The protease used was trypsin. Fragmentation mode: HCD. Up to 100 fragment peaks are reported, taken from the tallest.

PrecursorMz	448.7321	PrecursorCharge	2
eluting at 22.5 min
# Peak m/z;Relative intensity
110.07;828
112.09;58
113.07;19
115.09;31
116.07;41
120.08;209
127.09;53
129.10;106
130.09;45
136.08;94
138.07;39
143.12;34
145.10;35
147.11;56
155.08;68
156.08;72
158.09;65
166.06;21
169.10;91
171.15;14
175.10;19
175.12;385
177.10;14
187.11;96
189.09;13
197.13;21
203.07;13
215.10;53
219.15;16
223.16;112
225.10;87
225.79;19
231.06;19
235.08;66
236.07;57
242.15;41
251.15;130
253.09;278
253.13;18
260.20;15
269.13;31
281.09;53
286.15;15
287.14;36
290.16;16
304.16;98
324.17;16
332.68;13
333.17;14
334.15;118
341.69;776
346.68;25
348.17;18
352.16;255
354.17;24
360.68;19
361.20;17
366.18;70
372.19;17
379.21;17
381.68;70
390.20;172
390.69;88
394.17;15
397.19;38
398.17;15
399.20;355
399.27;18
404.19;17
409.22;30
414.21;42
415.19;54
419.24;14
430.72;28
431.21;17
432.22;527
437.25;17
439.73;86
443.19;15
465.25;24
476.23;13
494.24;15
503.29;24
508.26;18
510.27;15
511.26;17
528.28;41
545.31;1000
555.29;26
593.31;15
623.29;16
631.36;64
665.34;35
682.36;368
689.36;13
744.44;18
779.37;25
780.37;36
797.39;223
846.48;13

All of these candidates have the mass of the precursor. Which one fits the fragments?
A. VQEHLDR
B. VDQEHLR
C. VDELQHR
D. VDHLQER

Selected: D, VDHLQER. The matched b and y ions number 5 for A, 6 for B, 6 for C and 12 for D.

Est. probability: 99%
Fragment assignments: 110.07 (imm(H)) | 112.09 (imm(R-NH3)) | 158.09 (y1-NH3) | 175.12 (y1) | 187.11 (a2) | 215.10 (b2) | 223.16 (int HL-CO) | 225.10 (int DH-CO) | 242.15 (int LQ) | 251.15 (int HL) | 253.09 (int DH) | 286.15 (y2-H2O) | 287.14 (y2-NH3) | 304.16 (y2) | 324.17 (a3) | 332.68 (y5-H2O 2+) | 333.17 (y5-NH3 2+) | 334.15 (b3-H2O) | 341.69 (y5 2+) | 352.16 (b3) | 366.18 (int DHL) | 379.21 (int HLQ) | 390.20 (y6-H2O 2+) | 390.69 (y6-NH3 2+) | 399.20 (y6 2+) | 414.21 (y3-H2O) | 415.19 (y3-NH3) | 432.22 (y3) | 437.25 (a4) | 439.73 (precursor-H2O 2+) | 465.25 (b4) | 494.24 (int DHLQ) | 508.26 (int HLQE) | 528.28 (y4-NH3) | 545.31 (y4) | 593.31 (b5) | 665.34 (y5-NH3) | 682.36 (y5) | 779.37 (y6-H2O) | 797.39 (y6)